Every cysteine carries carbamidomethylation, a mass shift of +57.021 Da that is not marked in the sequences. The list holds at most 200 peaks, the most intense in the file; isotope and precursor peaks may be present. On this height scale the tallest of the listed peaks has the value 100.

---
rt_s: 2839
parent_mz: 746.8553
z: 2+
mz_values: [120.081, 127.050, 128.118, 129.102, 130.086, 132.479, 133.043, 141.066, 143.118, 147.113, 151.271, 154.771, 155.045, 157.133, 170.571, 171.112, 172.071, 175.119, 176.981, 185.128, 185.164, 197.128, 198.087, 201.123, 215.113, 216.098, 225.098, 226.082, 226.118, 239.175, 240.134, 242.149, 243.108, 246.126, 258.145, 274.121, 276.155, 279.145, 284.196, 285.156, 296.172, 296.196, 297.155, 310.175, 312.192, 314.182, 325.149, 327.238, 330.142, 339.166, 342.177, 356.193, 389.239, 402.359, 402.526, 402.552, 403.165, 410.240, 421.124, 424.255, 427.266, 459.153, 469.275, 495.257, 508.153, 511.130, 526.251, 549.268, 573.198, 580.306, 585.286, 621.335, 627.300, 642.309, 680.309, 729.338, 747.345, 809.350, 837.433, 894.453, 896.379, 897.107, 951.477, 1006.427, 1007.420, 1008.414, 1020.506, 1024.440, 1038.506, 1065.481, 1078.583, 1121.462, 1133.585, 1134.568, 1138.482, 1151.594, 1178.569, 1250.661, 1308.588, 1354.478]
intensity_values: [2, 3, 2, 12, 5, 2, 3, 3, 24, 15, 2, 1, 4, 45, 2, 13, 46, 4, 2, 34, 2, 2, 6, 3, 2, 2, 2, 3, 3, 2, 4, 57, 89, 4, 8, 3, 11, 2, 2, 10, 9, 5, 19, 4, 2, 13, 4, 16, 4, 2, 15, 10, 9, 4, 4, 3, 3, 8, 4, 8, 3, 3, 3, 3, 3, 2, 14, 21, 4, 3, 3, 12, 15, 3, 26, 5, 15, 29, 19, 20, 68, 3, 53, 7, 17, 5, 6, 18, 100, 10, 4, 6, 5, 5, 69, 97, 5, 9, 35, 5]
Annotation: 147.11 y1 +K | 276.16 y2 +E | 389.24 y3 +I | 549.27 y4 +C | 680.31 y5 +M | 809.35 y6 +E | 896.38 y7 +S | 1024.44 y8 +Q | 1138.48 y9 +N | 1308.59 y11 +GL | 185.13 b2 +AL | 242.15 b3 +G | 469.28 b5 +LN | 129.10 y1-H2O | 130.09 y1-NH3 | 258.15 y2-H2O | 1006.43 y8-H2O | 1007.42 y8-NH3 | 1121.46 y9-NH3 | 580.31 b6-NH3 | 157.13 a2 | 284.20 internal LGL | 285.16 internal GLN | 330.14 internal NQS | 356.19 internal LNQ | 403.17 internal CIE | 508.15 internal SEMC | 133.04 imm(C(cam))
Likeliest peptide: ALGLNQSEMCIEK [high]
Molecular formula: C61H105N17O22S2
Precursor error: -6.8 ppm
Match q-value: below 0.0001
Order taken from the database: A1-L2
Likely also present: GNAVLSGGPLTSEYK (2+, m/z 746.88): 172.07 b2 | 243.11 b3 | 310.18 y2 | 342.18 b4 | 526.25 y4 | 627.30 y5 | 837.43 y7 | 894.45 y8 | 951.48 y9 | 1038.51 y10 | 1151.59 y11 | 1250.66 y12

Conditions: Biological source: Schistosoma mansoni. Recorded for this sample: material: esophageal fragment of adult worm; time: adult, 45 days after mouse infection. The proteins had been digested by trypsin. The measurements were made on Q Exactive HF.